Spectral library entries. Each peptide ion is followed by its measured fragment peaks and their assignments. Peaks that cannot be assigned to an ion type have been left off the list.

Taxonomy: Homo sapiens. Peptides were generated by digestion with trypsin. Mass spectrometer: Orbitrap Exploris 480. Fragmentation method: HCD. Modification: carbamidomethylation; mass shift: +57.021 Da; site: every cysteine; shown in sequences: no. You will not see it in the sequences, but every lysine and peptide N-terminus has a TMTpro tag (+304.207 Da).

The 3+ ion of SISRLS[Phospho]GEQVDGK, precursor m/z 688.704
#1 305.214 38 = intact tag
#2 374.735 17 = b4++
#3 392.246 12 = b1
#4 451.320 46 = y1
#5 465.788 37 = b6-H3PO4++
#6 505.331 12 = b2
#7 508.342 55 = y2
#8 558.820 14 = b8-H3PO4++
#9 592.364 7 = b3
#10 622.850 12 = b9-H3PO4++
#11 623.370 24 = y3
#12 656.044 100 = prec-H3PO4+++
#13 722.439 12 = y4
#14 729.897 28 = b11-H3PO4++
#15 731.437 10 = b4-NH3
#16 1036.564 12 = y7
#17 1458.788 9 = b11-H3PO4
Match probability: 0.99

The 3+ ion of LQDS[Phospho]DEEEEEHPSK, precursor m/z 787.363
#1 110.071 59 = immonium H
#2 235.119 4 = int. HP
#3 241.082 4 = int. EE-H2O
#4 249.099 3 = int. EH-H2O
#5 259.092 7 = int. EE
#6 267.109 4 = int. EH
#7 305.215 13 = intact tag
#8 318.206 6 = y3++
#9 377.731 4 = y4-H2O++
#10 386.736 4 = y4++
#11 388.135 3 = int. EEE
#12 390.304 3 = a1
#13 418.299 13 = b1
#14 451.320 32 = y1
#15 515.779 2 = y6++
#16 520.343 2 = y2-H2O
#17 538.352 16 = y2
#18 546.358 11 = b2
#19 580.301 2 = y7++
#20 617.395 3 = y3-H2O
#21 635.405 100 = y3
#22 644.820 2 = y8++
#23 661.384 11 = b3
#24 730.405 4 = b4-H3PO4
#25 754.448 2 = y4-H2O
#26 772.465 4 = y4
#27 814.359 3 = b11-H3PO4++
#28 845.433 9 = b5-H3PO4
#29 906.395 2 = b13-H3PO4++
#30 943.411 3 = b5
#31 974.475 7 = b6-H3PO4
#32 1072.451 5 = b6
#33 1103.520 6 = b7-H3PO4
#34 1201.489 4 = b7
#35 1232.556 6 = b8-H3PO4
#36 1330.534 2 = b8
#37 1361.604 6 = b9-H3PO4
#38 1490.649 15 = b10-H3PO4
#39 1588.625 3 = b10
#40 1627.712 2 = b11-H3PO4
Match probability: 0.99